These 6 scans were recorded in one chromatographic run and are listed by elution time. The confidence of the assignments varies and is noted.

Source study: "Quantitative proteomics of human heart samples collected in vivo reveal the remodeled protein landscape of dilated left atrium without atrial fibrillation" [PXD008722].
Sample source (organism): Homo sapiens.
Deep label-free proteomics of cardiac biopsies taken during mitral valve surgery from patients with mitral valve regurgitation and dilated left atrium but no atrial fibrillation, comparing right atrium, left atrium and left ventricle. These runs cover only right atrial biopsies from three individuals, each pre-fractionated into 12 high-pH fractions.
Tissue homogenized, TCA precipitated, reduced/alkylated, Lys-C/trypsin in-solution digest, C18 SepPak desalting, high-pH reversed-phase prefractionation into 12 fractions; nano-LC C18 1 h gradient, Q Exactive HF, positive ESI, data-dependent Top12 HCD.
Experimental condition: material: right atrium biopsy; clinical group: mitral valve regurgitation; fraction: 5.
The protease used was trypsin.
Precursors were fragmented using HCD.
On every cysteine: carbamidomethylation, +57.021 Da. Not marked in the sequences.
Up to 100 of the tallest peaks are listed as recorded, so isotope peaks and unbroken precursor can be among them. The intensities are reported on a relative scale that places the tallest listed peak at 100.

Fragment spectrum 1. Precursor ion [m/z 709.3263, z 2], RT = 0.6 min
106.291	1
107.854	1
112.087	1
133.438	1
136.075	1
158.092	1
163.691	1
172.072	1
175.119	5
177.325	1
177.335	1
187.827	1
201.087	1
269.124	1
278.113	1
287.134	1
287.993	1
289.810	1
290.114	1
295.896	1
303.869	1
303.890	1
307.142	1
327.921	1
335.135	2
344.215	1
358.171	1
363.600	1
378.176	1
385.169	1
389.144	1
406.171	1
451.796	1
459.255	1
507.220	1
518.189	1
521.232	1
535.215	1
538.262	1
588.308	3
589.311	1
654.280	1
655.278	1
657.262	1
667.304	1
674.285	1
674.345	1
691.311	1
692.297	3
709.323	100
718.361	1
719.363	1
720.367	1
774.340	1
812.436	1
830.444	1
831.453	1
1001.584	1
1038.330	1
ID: no reliable match

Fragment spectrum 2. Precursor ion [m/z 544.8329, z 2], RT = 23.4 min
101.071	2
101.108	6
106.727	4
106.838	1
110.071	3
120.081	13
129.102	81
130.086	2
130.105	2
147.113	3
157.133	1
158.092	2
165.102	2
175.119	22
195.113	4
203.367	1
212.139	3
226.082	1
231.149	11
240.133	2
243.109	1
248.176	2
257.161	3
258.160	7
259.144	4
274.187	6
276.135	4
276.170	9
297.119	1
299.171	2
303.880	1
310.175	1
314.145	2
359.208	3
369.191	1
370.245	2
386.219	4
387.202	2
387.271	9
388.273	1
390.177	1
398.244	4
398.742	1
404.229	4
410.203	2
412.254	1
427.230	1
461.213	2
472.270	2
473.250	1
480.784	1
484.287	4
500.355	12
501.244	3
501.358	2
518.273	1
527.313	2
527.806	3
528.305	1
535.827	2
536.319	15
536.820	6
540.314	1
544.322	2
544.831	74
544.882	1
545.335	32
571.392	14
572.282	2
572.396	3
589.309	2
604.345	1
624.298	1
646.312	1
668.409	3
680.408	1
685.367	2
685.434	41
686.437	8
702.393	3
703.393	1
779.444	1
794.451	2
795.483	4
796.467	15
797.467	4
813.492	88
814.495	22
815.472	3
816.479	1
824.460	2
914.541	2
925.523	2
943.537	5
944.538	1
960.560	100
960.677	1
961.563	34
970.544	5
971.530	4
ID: HPPEKLLVR
Certainty: likely
Close rivals: none
Marked peaks: 101.11 (K immonium) | 110.07 (H immonium) | 158.09 (y1-NH3) | 175.12 (y1) | 257.16 (y2-NH3) | 274.19 (y2) | 370.25 (y3-NH3) | 387.27 (y3) | 388.27 (y3 M+1) | 461.21 (b4) | 500.36 (y4) | 501.36 (y4 M+1) | 535.83 (p-H2O++) | 536.32 (p-NH3++) | 536.82 (p-NH3++ M+1) | 544.83 (p++) | 545.34 (p++ M+1) | 572.28 (b5-NH3) | 589.31 (b5) | 685.37 (b6-NH3) | 702.39 (b6) | 703.39 (b6 M+1) | 815.47 (b7) | 816.48 (b7 M+1) | 914.54 (b8)

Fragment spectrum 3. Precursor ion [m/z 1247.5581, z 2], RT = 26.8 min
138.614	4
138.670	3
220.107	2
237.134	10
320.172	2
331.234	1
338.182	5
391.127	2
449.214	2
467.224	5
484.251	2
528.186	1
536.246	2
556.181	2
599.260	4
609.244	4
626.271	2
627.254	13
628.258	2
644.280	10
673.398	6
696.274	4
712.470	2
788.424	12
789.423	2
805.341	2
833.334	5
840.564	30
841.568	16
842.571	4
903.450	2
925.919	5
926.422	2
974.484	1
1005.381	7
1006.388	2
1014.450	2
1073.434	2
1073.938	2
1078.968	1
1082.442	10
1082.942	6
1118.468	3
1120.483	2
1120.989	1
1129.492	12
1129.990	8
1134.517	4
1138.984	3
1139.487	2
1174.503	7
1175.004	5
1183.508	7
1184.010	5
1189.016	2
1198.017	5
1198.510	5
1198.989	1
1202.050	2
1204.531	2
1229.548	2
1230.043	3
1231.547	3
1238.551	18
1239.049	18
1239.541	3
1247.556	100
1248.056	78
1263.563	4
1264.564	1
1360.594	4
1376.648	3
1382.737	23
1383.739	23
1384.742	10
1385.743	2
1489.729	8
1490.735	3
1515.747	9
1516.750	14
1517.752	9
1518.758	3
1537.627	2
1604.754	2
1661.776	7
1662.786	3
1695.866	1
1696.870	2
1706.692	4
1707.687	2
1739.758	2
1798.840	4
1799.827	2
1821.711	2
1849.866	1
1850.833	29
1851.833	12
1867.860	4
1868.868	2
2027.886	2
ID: no peptide assigned

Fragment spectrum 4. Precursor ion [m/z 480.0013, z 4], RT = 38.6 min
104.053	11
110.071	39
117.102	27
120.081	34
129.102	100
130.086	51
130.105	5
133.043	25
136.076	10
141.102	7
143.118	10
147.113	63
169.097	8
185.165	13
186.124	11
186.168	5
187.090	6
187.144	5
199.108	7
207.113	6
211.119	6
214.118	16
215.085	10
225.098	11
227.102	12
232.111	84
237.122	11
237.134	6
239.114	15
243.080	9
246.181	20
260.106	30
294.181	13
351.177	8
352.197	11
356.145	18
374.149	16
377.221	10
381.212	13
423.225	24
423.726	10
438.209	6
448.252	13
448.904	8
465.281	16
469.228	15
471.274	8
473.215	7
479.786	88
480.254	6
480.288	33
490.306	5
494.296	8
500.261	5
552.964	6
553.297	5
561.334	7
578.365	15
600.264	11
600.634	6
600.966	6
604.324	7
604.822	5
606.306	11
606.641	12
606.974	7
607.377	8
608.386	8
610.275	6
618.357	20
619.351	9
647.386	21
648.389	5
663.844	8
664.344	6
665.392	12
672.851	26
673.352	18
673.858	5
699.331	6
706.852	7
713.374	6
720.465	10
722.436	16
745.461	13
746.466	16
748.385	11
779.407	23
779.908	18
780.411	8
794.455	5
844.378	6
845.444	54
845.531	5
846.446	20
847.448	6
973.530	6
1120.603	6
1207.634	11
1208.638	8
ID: no reliable match

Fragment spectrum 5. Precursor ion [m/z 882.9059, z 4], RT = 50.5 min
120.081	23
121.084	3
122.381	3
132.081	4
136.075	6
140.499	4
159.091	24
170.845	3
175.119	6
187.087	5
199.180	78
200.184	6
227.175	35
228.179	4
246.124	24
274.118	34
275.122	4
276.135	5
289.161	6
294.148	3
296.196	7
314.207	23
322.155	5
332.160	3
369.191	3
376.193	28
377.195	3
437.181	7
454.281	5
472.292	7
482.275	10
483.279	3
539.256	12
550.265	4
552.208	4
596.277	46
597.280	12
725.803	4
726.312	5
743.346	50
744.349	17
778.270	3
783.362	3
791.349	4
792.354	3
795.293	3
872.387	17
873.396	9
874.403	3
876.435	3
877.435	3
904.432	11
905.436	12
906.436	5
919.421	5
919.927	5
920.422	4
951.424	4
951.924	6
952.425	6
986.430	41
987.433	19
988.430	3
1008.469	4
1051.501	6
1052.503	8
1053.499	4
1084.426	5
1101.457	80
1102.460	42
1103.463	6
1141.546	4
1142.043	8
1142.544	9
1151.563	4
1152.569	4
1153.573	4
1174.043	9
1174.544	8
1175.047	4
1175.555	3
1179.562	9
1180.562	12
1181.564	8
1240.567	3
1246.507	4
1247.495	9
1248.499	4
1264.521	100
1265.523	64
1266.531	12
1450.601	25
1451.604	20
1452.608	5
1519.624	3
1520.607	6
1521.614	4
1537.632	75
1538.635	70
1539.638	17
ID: no confident match

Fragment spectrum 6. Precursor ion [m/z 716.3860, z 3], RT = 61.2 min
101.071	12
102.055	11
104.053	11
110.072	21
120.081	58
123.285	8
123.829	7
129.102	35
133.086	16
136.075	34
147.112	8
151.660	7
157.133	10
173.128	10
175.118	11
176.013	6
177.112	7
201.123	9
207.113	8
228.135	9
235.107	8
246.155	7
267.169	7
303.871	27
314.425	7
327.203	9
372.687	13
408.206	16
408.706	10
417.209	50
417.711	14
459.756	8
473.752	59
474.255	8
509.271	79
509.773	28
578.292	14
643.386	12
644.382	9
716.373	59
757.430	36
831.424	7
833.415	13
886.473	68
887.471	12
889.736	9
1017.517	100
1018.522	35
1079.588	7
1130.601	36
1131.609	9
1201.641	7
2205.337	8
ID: none found